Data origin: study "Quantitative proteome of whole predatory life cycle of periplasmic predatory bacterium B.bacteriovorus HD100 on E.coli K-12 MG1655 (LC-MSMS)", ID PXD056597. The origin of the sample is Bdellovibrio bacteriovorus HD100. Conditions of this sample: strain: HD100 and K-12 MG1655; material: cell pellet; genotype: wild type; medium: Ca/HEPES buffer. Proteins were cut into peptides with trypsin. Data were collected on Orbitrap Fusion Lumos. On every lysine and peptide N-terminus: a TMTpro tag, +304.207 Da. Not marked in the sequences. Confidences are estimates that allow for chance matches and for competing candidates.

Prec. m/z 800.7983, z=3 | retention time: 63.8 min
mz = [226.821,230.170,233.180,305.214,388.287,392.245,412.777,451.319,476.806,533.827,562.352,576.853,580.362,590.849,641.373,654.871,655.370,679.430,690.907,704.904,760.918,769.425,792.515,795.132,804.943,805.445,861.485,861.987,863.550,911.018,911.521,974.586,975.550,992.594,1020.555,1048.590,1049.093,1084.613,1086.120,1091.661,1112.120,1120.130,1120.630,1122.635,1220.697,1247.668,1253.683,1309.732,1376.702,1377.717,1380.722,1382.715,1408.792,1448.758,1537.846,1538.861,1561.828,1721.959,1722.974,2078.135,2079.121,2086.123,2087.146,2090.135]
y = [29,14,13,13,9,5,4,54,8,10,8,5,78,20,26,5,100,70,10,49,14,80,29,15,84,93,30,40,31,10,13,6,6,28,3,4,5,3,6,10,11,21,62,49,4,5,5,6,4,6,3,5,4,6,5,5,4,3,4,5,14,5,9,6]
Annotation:
m/z 305.21: cleaved tag
m/z 392.25: b1
m/z 412.78: b2++
m/z 451.32: y1
m/z 476.81: b4++
m/z 533.83: b5++
m/z 562.35: y2-H2O
m/z 580.36: y2
m/z 590.85: b6++
m/z 655.37: b7++
m/z 679.43: y3
m/z 704.90: b8++
m/z 760.92: b9-NH3++
m/z 769.43: b9++
m/z 792.52: y4
m/z 795.13: precursor-NH3+++
m/z 804.94: b10++
m/z 805.45: b10++ isotope
m/z 861.49: b11++
m/z 861.99: b11++ isotope
m/z 863.55: y5
m/z 911.02: b12++
m/z 911.52: b12++ isotope
m/z 974.59: y6-H2O
m/z 975.55: b13++
m/z 992.59: y6
m/z 1091.66: y7
m/z 1220.70: y8
m/z 1309.73: b7
m/z 1408.79: b8
m/z 1537.85: b9
m/z 1538.86: b9 isotope
m/z 1721.96: b11
m/z 1722.97: b11 isotope
Rank 1: SKGANNEVEALVEK [99%]
Share of listed intensity explained: 73% | Cleavages seen: 12 of 13 | From protein: Highly similar to B. subtilis Jag protein (jag, Q6MGL4) | Location: 12-25 | Species: Bdellovibrio bacteriovorus | Measured neutral mass: 2399.373 Da